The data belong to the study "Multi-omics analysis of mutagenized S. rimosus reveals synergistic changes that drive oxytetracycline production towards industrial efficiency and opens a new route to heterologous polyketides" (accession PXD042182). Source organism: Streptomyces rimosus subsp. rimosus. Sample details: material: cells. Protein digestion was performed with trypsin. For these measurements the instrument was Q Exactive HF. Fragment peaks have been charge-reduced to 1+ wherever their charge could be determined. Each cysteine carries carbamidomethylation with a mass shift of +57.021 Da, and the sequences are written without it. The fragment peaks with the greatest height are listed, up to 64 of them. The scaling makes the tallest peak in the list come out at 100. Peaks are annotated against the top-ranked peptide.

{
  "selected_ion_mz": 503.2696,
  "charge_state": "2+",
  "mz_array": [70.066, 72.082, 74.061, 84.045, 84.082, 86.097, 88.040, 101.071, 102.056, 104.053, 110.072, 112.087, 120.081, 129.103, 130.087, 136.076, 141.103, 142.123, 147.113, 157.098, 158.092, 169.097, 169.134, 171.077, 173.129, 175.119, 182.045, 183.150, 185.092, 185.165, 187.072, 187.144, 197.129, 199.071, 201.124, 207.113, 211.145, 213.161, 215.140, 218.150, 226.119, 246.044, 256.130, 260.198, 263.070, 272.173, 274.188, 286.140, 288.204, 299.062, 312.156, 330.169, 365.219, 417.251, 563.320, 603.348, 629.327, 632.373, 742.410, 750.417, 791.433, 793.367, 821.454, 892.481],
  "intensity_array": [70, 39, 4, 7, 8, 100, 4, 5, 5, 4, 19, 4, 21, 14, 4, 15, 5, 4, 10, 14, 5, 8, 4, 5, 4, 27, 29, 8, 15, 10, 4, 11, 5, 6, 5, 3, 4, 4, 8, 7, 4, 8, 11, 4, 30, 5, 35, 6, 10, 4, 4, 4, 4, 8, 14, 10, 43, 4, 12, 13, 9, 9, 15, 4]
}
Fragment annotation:
175.119	y1
274.188	y2
603.348	y5
750.417	y6
821.454	y7
185.092	b2
256.130	b3
158.092	y1-NH3
157.098	a2
141.103	PA-CO internal
169.097	PA internal
187.144	TI-CO internal
197.129	TI-H2O internal
215.140	TI internal
312.156	TID-H2O internal
330.169	TID internal
70.066	imm. P
72.082	imm. V
74.061	imm. T
86.097	imm. L/I
88.040	imm. D
112.087	imm. R-NH3
120.081	imm. F
Proposed sequence: SPAFTIDVR [0.95]
Modifications: none; Theoretical neutral mass: 1004.5291 Da; Precursor mass error: -4.4 ppm; Matched intensity: 54%; Bond coverage: 5 of 8; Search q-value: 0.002